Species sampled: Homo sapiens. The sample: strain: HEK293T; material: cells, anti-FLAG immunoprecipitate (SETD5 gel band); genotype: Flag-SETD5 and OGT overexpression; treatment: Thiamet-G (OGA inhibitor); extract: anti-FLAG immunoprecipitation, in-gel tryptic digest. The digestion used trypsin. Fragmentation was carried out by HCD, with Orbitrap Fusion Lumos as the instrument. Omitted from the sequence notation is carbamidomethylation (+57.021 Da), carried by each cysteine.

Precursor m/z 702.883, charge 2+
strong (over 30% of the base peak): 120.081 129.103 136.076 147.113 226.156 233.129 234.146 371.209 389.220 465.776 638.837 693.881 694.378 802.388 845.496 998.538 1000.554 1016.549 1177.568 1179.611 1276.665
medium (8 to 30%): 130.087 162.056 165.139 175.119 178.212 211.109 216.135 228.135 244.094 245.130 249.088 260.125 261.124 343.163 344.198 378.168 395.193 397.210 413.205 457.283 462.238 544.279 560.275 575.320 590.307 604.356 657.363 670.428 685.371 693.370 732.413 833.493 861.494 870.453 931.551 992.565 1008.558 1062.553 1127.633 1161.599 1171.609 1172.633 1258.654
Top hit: KPYP[Oxidation]FVLFYSK
Probability: 0.70
Alternative assignments: other [0.30]
What each peak is: y1 +K = 147.113, y2 +S = 234.146, y3 +Y = 397.210, y4 +F = 544.279, y5 +L = 657.363, y8 +P[Oxidation]FV = 1016.549, y9 +Y = 1179.611, y9^2+ = 590.307, y10 +P = 1276.665, y10^2+ = 638.837, b2 +KP = 226.156, b3 +Y = 389.220, b7 = 861.494, b8 +F = 1008.558, b10 +YS = 1258.654, y1-H2O = 129.103, y1-NH3 = 130.087, y2-H2O = 216.135, y8-H2O = 998.538, y9-H2O = 1161.599, b3-H2O = 371.209, a7 = 833.493, precursor-H2O^2+ = 693.881, PY-CO internal = 233.129, PY internal = 261.124, F immonium = 120.081, Y immonium = 136.076, precursor-H2O^2+ M+1 = 694.378